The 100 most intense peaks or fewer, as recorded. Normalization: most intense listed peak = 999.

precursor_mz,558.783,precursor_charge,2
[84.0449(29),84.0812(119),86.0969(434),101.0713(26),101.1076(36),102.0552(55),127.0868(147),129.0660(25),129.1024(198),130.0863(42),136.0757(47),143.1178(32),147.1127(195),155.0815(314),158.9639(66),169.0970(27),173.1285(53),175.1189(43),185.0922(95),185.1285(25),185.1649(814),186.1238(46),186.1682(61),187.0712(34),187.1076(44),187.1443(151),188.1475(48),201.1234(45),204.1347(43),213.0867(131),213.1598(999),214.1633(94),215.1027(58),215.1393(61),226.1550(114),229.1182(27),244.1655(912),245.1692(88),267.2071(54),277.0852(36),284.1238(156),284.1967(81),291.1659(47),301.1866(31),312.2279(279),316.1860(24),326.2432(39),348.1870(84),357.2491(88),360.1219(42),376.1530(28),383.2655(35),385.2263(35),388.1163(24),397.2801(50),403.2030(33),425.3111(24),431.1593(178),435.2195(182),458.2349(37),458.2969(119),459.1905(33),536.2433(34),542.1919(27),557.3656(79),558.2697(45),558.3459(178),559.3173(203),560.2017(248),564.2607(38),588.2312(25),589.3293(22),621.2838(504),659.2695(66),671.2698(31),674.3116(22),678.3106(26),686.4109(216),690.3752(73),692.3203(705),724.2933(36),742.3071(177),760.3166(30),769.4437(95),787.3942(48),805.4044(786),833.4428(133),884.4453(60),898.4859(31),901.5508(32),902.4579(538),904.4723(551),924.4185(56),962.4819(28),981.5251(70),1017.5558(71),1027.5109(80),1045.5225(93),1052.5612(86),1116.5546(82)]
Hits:
1. [Delta:H(2)C(2)]-AGEM[Oxidation]EVTLPK [less likely]
Fragment assignments: 244.1655 -> y2 | 86.0969 -> immonium L/I | 155.0815 -> b2 | 686.4109 -> y6 | 129.1024 -> y1-H2O | 147.1127 -> y1 | 431.1593 -> b4 | 742.3071 -> b7-H2O | 284.1238 -> b3 | 127.0868 -> a2 | 833.4428 -> y7 | 458.2969 -> y4 | 84.0812 -> immonium K-NH3 | 226.1550 -> y2-H2O | 769.4437 -> y7-CH4SO | 357.2491 -> y3 | 245.1692 -> y2 iso1 | 1116.5546 -> parent | 659.2695 -> b6 | 102.0552 -> immonium E | 130.0863 -> y1-NH3 | 101.1076 -> immonium K | 898.4859 -> y8-CH4SO | 760.3166 -> b7 | 84.0449 -> immonium E-H2O | 376.1530 -> M[Oxidation]EV internal | 962.4819 -> y8 | 542.1919 -> b5-H2O

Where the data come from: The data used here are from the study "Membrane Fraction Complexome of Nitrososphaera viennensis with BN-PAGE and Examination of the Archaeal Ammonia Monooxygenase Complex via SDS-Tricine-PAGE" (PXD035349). organism=Nitrososphaera viennensis EN76. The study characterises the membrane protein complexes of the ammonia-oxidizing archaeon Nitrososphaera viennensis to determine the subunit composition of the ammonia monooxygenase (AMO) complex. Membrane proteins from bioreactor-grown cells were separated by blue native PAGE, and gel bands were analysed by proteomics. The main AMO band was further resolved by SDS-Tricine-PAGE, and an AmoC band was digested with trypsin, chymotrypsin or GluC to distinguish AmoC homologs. The sample: strain: EN76; material: membrane fraction; medium: freshwater medium with ammonium chloride and pyruvate; setting: continuous bioreactor culture; extract: n-dodecyl-beta-D-maltoside solubilised membrane proteins, gel bands. Peptides were produced with trypsin as the protease. The experiment used Q Exactive HF as its mass spectrometer. Where isotope peaks gave a fragment's charge, it was converted to its singly charged m/z.